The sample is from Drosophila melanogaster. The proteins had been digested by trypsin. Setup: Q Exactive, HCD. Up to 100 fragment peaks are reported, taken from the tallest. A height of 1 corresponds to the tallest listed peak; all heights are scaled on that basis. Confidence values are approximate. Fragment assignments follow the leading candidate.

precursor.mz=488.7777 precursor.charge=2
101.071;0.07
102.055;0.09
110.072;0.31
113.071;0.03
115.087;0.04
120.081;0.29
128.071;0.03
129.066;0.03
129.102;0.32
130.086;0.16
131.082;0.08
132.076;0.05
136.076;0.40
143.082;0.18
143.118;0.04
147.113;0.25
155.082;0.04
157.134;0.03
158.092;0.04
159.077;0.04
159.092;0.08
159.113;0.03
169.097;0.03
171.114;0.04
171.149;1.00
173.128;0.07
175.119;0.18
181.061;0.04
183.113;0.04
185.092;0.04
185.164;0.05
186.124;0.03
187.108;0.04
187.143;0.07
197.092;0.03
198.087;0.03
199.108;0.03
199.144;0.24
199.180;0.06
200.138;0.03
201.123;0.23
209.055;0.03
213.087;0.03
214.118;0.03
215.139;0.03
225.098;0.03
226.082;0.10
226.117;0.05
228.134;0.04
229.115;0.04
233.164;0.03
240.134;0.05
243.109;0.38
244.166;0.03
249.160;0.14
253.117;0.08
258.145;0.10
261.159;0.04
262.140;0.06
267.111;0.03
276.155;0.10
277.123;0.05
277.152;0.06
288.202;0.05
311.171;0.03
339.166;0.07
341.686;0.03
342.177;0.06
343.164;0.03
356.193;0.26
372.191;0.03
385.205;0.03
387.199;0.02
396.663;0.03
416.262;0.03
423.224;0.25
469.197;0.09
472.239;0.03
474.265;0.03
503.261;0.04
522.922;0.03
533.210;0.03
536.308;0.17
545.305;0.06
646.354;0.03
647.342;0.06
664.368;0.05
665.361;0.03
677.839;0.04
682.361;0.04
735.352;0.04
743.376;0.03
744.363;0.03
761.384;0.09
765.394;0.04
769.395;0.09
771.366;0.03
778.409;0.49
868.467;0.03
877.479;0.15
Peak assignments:
| m/z | ion |
|---|---|
| 147.113 | y1 +K |
| 276.155 | y2 +E |
| 423.224 | y3 +F |
| 536.308 | y4 +L |
| 664.368 | y5 +Q |
| 778.409 | y6 +N |
| 877.479 | y7 +V |
| 199.144 | b2 +VV |
| 129.102 | y1-H2O |
| 130.086 | y1-NH3 |
| 258.145 | y2-H2O |
| 646.354 | y5-H2O |
| 647.342 | y5-NH3 |
| 761.384 | y6-NH3 |
| 171.149 | a2 |
| 342.177 | VNQ internal |
| 356.193 | NQL internal |
| 503.261 | NQLF internal |
| 101.071 | immonium Q |
| 102.055 | immonium E |
| 120.081 | immonium F |
Likeliest peptide: VVNQLFEK (prob. 99%)
Elemental formula: C45H73N11O13
Calculated mass: 975.5389 Da
Mass error: +2.0 ppm
Cleavages seen: 7 of 7
Protein: Large ribosomal subunit protein eL8 (RpL7A, P46223)
Measured neutral mass: 975.541 Da
Residues whose order the peaks leave open: none